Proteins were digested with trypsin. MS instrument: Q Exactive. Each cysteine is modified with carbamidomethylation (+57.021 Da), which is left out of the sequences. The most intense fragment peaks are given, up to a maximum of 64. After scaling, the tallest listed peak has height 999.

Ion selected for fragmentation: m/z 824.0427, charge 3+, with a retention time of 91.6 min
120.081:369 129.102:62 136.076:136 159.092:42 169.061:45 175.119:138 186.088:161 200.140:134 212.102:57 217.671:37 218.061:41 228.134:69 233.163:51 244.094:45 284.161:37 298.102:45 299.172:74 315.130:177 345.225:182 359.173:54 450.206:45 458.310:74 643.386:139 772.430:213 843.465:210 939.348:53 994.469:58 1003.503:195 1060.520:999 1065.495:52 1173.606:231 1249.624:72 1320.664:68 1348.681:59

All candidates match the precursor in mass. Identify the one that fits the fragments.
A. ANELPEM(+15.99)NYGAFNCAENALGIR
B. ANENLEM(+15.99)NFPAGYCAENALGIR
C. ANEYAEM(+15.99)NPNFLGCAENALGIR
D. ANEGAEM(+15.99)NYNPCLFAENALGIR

Best fit: C
Matched b and y ions: 9 for A, 9 for B, 13 for C and 8 for D.

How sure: very high, 99%
Peak annotations:
175.119 y1 +R
345.225 y3 +GI
458.310 y4 +L
643.386 y6 +NA
772.430 y7 +E
843.465 y8 +A
1003.503 y9 +C
1060.520 y10 +G
1173.606 y11 +L
1320.664 y12 +F
186.088 b2 +AN
315.130 b3 +E
939.348 b8
169.061 b2-NH3
298.102 b3-NH3
212.102 internal-NP
218.061 internal-GC
244.094 internal-NE
299.172 internal-NAL
359.173 internal-PNF
120.081 Imm-F
136.076 Imm-Y